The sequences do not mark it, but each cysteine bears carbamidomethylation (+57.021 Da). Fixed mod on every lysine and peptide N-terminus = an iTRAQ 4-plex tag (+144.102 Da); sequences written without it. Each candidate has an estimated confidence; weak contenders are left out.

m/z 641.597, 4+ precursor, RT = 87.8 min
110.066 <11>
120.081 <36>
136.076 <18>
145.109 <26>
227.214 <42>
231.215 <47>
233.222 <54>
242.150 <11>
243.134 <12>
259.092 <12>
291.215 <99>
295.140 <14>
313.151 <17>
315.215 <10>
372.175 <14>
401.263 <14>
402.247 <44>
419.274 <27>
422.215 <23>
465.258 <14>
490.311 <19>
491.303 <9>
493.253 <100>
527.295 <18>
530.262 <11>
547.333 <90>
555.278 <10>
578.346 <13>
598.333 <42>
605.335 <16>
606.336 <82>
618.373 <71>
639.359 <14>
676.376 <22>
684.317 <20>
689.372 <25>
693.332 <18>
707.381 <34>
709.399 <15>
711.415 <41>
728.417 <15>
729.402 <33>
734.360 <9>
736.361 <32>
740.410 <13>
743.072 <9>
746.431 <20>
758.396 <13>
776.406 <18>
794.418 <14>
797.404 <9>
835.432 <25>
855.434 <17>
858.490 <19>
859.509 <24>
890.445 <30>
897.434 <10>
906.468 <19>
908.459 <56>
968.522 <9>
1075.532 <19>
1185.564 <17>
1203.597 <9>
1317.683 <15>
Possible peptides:
#1 YNALTSNPSQIEEILQAGAQK - 99%
Calculated mass: 2562.3533 Da | Intensity explained: 60% | Cleavages seen: 13 of 20 | Precursor neutral mass: 2562.359 Da
Fragment ions: 291.215 y1, 419.274 y2, 490.311 y3, 547.333 y4, 618.373 y5, 746.431 y6, 859.509 y7, 422.215 b2, 493.253 b3, 606.336 b4, 707.381 b5, 794.418 b6, 908.459 b7, 401.263 y2-H2O, 402.247 y2-NH3, 729.402 y6-NH3, 689.372 b5-H2O, 776.406 b6-H2O, 890.445 b7-H2O, 465.258 a3, 578.346 a4, 242.150 internal QI, 243.134 internal IE, 259.092 internal EE, 295.140 internal PSQ-H2O, 313.151 internal PSQ, 372.175 internal IEE, 555.278 internal PSQIE, 684.317 internal PSQIEE, 136.076 imm Y, 145.109 tag ion

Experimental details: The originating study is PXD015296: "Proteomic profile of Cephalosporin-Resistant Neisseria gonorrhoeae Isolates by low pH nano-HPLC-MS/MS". Organism(s): Neisseria gonorrhoeae. Recorded for this sample: material: cells; medium: GC agar; time: 20 h growth; extract: whole-cell lysate, tryptic peptides; itraq channels: reference strain ATCC 49226 (114) and three cephalosporin-resistant clinical isolates (115, 116, 117). Digestion enzyme: trypsin. The mass spectrometer was Q Exactive.